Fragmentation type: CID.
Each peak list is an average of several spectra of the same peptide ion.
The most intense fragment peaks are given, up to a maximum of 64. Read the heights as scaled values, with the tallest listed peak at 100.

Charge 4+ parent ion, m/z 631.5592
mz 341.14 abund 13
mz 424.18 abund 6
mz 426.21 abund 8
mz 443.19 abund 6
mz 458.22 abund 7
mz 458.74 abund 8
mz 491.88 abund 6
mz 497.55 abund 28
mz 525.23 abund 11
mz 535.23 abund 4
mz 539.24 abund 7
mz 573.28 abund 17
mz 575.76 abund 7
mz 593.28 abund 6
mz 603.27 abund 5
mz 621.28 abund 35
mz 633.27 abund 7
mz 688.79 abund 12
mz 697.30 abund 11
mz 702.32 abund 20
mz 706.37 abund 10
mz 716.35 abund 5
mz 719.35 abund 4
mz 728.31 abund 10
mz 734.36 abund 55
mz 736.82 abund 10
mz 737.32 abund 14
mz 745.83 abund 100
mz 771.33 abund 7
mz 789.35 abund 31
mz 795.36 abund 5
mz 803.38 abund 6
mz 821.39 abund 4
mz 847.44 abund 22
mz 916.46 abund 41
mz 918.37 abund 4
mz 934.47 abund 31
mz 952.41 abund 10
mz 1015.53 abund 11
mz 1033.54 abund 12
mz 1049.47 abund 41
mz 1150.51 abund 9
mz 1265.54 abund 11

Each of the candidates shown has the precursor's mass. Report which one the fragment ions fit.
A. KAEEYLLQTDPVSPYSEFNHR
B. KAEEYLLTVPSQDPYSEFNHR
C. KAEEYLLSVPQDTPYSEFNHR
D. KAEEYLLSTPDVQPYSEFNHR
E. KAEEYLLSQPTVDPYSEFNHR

Pick C, KAEEYLLSVPQDTPYSEFNHR. b and y ions with a match: 12 for A, 12 for B, 21 for C, 14 for D and 14 for E.

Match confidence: 99%
Peak annotations:
ion	m/z
y12++	745.83
b6	734.36
y8	1049.47
b8-H2O	916.46
b5	621.28
y6	789.35
b8	934.47
y12+++	497.55
b7	847.44
y5	702.32
y4	573.28
y12-NH3++	737.32
PQD internal	341.14
b9	1033.54
y11-NH3++	688.79
y11++	697.30
b9-H2O	1015.53
y8++	525.23
y10	1265.54
y7	952.41
a6	706.37
y12-H2O++	736.82
y9	1150.51
y3	426.21
b8-H2O++	458.74
y10++	633.27
PQDTP internal	539.24
y9++	575.76
b4	458.22
a5	593.28
b6-H2O	716.35
y13++	795.36
b5-H2O	603.27
EEYL internal	535.23